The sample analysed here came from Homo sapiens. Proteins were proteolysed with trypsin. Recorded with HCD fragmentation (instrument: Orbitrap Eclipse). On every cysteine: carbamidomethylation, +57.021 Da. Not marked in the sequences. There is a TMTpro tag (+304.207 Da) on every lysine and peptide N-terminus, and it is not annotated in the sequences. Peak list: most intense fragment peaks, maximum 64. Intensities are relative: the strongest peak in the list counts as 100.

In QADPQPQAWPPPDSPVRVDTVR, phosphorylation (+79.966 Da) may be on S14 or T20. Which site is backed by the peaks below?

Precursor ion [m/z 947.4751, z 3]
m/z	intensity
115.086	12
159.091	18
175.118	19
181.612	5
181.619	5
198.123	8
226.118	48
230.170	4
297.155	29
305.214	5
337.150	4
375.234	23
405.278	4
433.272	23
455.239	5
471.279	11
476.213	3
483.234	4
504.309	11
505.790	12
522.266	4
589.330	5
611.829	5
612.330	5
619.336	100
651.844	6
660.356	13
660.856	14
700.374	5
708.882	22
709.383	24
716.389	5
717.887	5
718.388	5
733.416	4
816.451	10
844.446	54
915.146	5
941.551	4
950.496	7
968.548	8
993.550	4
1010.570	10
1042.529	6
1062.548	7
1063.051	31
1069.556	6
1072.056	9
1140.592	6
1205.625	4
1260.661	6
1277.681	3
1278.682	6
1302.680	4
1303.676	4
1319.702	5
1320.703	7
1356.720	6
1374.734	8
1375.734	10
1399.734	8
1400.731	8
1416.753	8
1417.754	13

Modification at S14 explains y3 at 375.234, y8^2+ at 471.279 and y5 at 589.330; modification at T20 does not. S14 carries the modification: QADPQPQAWPPPDS[Phospho]PVRVDTVR.

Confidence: firm
Interpreted peaks:
* 159.091 = imm W
* 175.118 = y1
* 198.123 = int(PQ-28)
* 226.118 = int(PQ)
* 297.155 = int(PQA)
* 305.214 = cleaved tag
* 375.234 = y3
* 405.278 = a1
* 433.272 = b1
* 471.279 = y8^2+
* 483.234 = int(PQAW)
* 504.309 = b2
* 505.790 = y9-98^2+
* 522.266 = int(PQPQA)
* 589.330 = y5
* 611.829 = y11-98^2+
* 612.330 = y11-98^2+ iso1
* 619.336 = b3
* 660.356 = y12-98^2+
* 660.856 = y12-98^2+ iso1
* 708.882 = y13-98^2+
* 709.383 = y13-98^2+ iso1
* 716.389 = b4
* 816.451 = a5
* 844.446 = b5
* 941.551 = y8
* 1010.570 = y9-98
* 1062.548 = y19-98^2+
* 1069.556 = b7
* 1140.592 = b8
* 1319.702 = y12-98
* 1320.703 = y12-98 iso1
* 1416.753 = y13-98
* 1417.754 = y13-98 iso1